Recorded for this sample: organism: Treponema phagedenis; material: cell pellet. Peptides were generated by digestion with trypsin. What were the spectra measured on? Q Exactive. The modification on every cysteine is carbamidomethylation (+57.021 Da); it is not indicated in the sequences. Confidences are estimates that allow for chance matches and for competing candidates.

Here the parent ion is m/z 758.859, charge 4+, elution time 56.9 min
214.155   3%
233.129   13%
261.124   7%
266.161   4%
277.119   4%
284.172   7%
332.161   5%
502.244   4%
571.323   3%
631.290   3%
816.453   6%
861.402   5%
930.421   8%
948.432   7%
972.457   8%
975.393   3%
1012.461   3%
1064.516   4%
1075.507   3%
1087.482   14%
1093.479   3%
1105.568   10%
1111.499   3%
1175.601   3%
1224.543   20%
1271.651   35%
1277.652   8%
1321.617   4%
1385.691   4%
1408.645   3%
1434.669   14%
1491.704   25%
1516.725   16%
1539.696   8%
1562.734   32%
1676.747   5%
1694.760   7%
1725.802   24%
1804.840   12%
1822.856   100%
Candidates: {"LAFEEGVDSYVPYAGPLHDNVQESMHK": "99%"}
Modified residues: none; Monoisotopic mass: 3031.4022 Da; Bonds covered: 14 of 26; Observed mass: 3031.407 Da; Residues whose order the peaks leave open: L1-D8, P16-L17, N20-Q22, S24-M25, H26-K27
Peak assignments:
214.155   3% ?
233.129   13% PY-CO internal
261.124   7% PY internal
266.161   4% y2-H2O
277.119   4% FE internal
284.172   7% y2
332.161   5% PYA internal
502.244   4% y4
571.323   3% ?
631.290   3% y5
816.453   6% ?
861.402   5% b8
930.421   8% b9-H2O
948.432   7% b9
972.457   8% y8
975.393   3% ?
1012.461   3% ?
1064.516   4% ?
1075.507   3% ?
1087.482   14% y9
1093.479   3% b10-H2O
1105.568   10% ?
1111.499   3% b10
1175.601   3% ?
1224.543   20% y10
1271.651   35% ?
1277.652   8% ?
1321.617   4% ?
1385.691   4% ?
1408.645   3% ?
1434.669   14% y12
1491.704   25% y13
1516.725   16% ?
1539.696   8% ?
1562.734   32% y14
1676.747   5% ?
1694.760   7% ?
1725.802   24% y15
1804.840   12% y16-H2O
1822.856   100% y16